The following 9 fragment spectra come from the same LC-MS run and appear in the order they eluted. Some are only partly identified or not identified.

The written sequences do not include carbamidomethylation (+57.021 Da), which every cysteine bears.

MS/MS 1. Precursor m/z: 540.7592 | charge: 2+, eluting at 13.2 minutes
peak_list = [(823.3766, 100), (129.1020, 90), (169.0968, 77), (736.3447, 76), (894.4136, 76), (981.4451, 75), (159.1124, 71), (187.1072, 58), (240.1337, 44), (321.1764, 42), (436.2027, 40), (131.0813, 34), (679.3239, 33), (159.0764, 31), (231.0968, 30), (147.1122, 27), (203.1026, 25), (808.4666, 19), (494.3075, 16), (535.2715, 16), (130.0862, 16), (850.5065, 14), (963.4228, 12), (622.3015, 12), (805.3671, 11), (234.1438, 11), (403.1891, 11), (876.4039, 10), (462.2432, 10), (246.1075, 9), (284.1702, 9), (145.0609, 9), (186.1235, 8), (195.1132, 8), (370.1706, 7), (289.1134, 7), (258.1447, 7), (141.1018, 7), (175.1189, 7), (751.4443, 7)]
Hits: {"VSASGGSVDSSK": "99%"}
Modified residues: none | Chemical formula: C42H73N13O20 | Organism: Mus musculus
Ion assignments: y1 at 147.1122; y2 at 234.1438; y3 at 321.1764; y4 at 436.2027; y5 at 535.2715; y6 at 622.3015; y7 at 679.3239; y8 at 736.3447; y9 at 823.3766; y10 at 894.4136; y11 at 981.4451; b2 at 187.1072; b3 at 258.1447; y1-H2O at 129.1020; y1-NH3 at 130.0862; y9-H2O at 805.3671; y9-H2O++ at 403.1891; y10-H2O at 876.4039; b2-H2O at 169.0968; b3-H2O at 240.1337; a2 at 159.1124; internal-SA-CO at 131.0813; internal-SG at 145.0609; internal-SA at 159.0764; internal-SAS at 246.1075; internal-SGGS at 289.1134

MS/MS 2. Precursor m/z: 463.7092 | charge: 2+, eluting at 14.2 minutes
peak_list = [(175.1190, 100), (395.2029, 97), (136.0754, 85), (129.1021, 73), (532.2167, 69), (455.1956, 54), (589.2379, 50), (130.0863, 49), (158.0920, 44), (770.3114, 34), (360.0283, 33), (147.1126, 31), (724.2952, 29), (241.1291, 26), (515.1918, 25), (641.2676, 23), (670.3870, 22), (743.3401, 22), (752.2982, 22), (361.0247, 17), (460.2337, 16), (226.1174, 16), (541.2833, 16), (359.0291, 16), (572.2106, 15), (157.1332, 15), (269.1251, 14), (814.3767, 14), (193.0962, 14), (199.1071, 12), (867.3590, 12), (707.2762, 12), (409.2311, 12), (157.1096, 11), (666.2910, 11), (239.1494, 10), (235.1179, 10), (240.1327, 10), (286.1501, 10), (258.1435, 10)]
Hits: {"REMDGYR": "99%"}
Modified residues: none | Chemical formula: C37H59N13O13S | Organism: Mus musculus
Ion assignments: y1 at 175.1190; y3 at 395.2029; y5 at 641.2676; y6 at 770.3114; b2 at 286.1501; b4 at 532.2167; b5 at 589.2379; b6 at 752.2982; y1-H2O at 157.1096; y1-NH3 at 158.0920; b2-NH3 at 269.1251; b4-NH3 at 515.1918; b5-NH3 at 572.2106; parent-NH3++ at 455.1956; immonium Y at 136.0754

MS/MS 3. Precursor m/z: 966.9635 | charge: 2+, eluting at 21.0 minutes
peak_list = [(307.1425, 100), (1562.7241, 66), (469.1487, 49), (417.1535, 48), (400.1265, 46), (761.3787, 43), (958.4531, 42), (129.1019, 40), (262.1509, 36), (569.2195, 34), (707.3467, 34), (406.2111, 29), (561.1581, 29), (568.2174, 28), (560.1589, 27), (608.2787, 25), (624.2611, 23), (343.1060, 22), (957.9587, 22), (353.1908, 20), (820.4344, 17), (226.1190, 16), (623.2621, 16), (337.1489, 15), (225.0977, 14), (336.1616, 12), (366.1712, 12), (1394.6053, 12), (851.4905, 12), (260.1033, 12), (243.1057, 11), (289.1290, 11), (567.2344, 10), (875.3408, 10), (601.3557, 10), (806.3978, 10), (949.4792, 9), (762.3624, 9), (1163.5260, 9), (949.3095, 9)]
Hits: {"QNKPAGSSSSEVPLSSDSR": "60%", "none of these": "40%"}
Ion assignments: y2 at 262.1509; y7 at 761.3787; y16 at 1562.7241; b2 at 243.1057; b2-H2O at 225.0977; b3-H2O at 353.1908; parent-H2O++ at 957.9587; parent-NH3++ at 958.4531; internal-PAG at 226.1190

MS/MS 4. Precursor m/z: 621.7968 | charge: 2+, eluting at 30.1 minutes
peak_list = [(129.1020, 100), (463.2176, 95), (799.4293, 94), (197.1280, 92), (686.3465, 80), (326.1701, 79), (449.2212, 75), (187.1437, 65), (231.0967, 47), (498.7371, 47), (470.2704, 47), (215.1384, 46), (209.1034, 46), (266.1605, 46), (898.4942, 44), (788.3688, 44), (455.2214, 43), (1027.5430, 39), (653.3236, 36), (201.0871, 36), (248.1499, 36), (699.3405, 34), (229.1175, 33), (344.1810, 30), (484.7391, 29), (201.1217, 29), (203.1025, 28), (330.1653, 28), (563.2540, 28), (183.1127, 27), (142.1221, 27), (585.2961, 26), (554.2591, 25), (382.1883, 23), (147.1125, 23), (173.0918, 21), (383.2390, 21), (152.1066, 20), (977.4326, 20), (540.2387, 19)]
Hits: {"HKDYPFHAEV": "99%"}
Modified residues: none | Chemical formula: C58H79N15O16 | Organism: Mus musculus
Ion assignments: y4 at 455.2214; y6 at 699.3405; y8 at 977.4326; b2 at 266.1605; b6 at 788.3688; b7++ at 463.2176; b8++ at 498.7371; b9++ at 563.2540; y2-H2O at 229.1175; b2-H2O at 248.1499; b9-H2O++ at 554.2591; internal-PFH at 382.1883

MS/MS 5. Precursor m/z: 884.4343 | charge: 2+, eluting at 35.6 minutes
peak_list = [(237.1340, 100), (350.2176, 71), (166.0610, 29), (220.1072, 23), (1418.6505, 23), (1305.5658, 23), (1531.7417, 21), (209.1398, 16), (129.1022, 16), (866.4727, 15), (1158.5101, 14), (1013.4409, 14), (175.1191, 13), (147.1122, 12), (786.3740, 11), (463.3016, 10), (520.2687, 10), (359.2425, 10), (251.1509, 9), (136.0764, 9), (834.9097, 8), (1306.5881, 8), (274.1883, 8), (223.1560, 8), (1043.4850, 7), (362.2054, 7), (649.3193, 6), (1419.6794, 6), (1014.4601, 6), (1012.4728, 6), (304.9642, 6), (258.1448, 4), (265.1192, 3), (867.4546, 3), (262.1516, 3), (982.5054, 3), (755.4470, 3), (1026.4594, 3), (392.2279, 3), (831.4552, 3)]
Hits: {"VHLLFDQEHESASQK": "99%"}
Modified residues: none | Chemical formula: C77H118N22O26 | Organism: Mus musculus
Ion assignments: y1 at 147.1122; y3 at 362.2054; y5 at 520.2687; y6 at 649.3193; y7 at 786.3740; y9 at 1043.4850; y10 at 1158.5101; y11 at 1305.5658; y12 at 1418.6505; y13 at 1531.7417; y14++ at 834.9097; b2 at 237.1340; b3 at 350.2176; b4 at 463.3016; b8 at 982.5054; y1-H2O at 129.1022; y2-NH3 at 258.1448; y9-NH3 at 1026.4594; a2 at 209.1398; internal-HL-CO at 223.1560; internal-HL at 251.1509

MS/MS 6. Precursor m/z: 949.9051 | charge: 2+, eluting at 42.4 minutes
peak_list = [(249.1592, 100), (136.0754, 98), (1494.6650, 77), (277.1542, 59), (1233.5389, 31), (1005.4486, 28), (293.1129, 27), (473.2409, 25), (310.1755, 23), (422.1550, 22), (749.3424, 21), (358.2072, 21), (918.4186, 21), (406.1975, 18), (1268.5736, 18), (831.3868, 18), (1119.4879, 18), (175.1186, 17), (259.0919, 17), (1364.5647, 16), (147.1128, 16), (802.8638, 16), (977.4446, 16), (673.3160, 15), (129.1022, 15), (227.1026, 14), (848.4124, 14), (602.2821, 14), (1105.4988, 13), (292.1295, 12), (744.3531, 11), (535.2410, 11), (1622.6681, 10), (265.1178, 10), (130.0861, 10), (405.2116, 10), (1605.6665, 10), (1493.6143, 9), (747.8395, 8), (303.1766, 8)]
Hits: {"IYEEMNNSSSAAEYYK": "99%"}
Modified residues: none | Chemical formula: C82H119N19O31S | Organism: Mus musculus
Ion assignments: y1 at 147.1128; y2 at 310.1755; y3 at 473.2409; y4 at 602.2821; y5 at 673.3160; y6 at 744.3531; y7 at 831.3868; y8 at 918.4186; y9 at 1005.4486; y10 at 1119.4879; y11 at 1233.5389; y12 at 1364.5647; y13 at 1493.6143; y14 at 1622.6681; b2 at 277.1542; b3 at 406.1975; b4 at 535.2410; y1-H2O at 129.1022; y1-NH3 at 130.0861; a2 at 249.1592; internal-EE at 259.0919; internal-YE-CO at 265.1178; internal-YE at 293.1129; internal-YEE at 422.1550; immonium Y at 136.0754

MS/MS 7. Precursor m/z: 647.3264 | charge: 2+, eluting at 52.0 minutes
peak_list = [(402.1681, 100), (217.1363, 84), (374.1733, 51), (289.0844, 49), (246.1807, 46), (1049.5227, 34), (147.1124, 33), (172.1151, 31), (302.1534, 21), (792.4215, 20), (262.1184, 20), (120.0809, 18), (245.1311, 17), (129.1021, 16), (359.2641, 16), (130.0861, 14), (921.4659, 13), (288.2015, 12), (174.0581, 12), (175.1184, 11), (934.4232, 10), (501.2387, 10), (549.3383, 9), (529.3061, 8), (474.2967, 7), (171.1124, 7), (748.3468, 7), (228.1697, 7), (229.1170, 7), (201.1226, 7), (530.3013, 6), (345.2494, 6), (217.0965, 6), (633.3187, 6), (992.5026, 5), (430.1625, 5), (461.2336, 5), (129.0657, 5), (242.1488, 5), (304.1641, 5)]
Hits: {"MLGAEGGEGFVVK": "99%"}
Modified residues: none | Chemical formula: C57H92N14O18S | Organism: Mus musculus
Ion assignments: y1 at 147.1124; y2 at 246.1807; y3 at 345.2494; y5 at 549.3383; y8 at 792.4215; y9 at 921.4659; y9++ at 461.2336; y10 at 992.5026; y11 at 1049.5227; b2 at 245.1311; b3 at 302.1534; y1-H2O at 129.1021; y1-NH3 at 130.0861; y2-H2O at 228.1697; a2 at 217.1363; internal-GA at 129.0657; internal-LG at 171.1124; internal-LGA at 242.1488; internal-GFV at 304.1641; immonium F at 120.0809

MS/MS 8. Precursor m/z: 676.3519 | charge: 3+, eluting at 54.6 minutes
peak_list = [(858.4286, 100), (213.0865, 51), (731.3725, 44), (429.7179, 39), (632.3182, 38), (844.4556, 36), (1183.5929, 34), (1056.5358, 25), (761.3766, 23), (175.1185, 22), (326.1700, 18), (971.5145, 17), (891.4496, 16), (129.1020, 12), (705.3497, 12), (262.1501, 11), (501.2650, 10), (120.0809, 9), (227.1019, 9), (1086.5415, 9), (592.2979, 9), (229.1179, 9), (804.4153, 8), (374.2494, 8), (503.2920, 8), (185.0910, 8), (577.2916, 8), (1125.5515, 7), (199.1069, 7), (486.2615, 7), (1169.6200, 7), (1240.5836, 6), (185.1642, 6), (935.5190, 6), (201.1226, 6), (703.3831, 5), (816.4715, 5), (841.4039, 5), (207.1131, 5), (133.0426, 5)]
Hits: {"KGESVMVLPDLPEEEAKR": "99%"}
Modified residues: none | Chemical formula: C87H147N23O30S | Organism: Mus musculus
Ion assignments: y1 at 175.1185; y3 at 374.2494; y4 at 503.2920; y6 at 761.3766; y7 at 858.4286; y7++ at 429.7179; y8 at 971.5145; y8++ at 486.2615; y9 at 1086.5415; y10 at 1183.5929; y10++ at 592.2979; b5 at 501.2650; b7 at 731.3725; b8 at 844.4556; b10 at 1056.5358; b11 at 1169.6200; y7-NH3 at 841.4039; a7 at 703.3831; internal-PD-CO at 185.0910; internal-PE-CO at 199.1069; internal-DL-CO at 201.1226; internal-PD at 213.0865; internal-PE at 227.1019; internal-DL at 229.1179; internal-LPD at 326.1700

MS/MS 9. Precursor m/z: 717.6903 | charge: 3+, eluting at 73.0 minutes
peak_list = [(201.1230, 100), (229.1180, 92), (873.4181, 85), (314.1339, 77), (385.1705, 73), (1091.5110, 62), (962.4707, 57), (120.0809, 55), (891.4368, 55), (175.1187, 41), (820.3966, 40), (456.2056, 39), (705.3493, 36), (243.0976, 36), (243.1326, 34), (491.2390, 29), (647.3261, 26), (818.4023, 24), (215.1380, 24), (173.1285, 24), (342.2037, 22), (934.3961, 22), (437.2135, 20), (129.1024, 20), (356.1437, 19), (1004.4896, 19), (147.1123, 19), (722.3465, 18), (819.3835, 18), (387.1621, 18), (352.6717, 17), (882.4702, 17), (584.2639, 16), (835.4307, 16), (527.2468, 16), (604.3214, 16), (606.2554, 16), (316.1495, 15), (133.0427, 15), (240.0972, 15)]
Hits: {"QLEDHVLIGCLPEELEEK": "90%"}
Modified residues: only the fixed ones | Chemical formula: C93H151N23O33S | Organism: Mus musculus
Ion assignments: y1 at 147.1123; y5 at 647.3261; y7 at 873.4181; y7++ at 437.2135; b6 at 722.3465; b7 at 835.4307; y1-H2O at 129.1024; b5-NH3 at 606.2554; b6-H2O++ at 352.6717; b7-NH3 at 818.4023; immonium C(cam) at 133.0427
Probable co-eluting peptide: DLIEAADTIGQMR (2+), giving y1 at 175.1187; b2 at 229.1180; b3 at 342.2037; y4 at 491.2390; y5 at 604.3214; y7 at 820.3966; y8 at 891.4368; y9 at 962.4707; y10 at 1091.5110

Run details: Sample source (organism): Mus musculus. Proteomic profiling of mouse male germ cells isolated at nine sub-stages of spermatogenesis, from spermatogonia through meiosis to round spermatids. Each sample's peptides were split into five high-pH fractions and each fraction was analysed three times. Sample conditions: material: male germ cells; time: round spermatids; fraction: fraction 1. Proteolysis was carried out with trypsin. Fragment spectra were generated by HCD and measured on Q Exactive HF.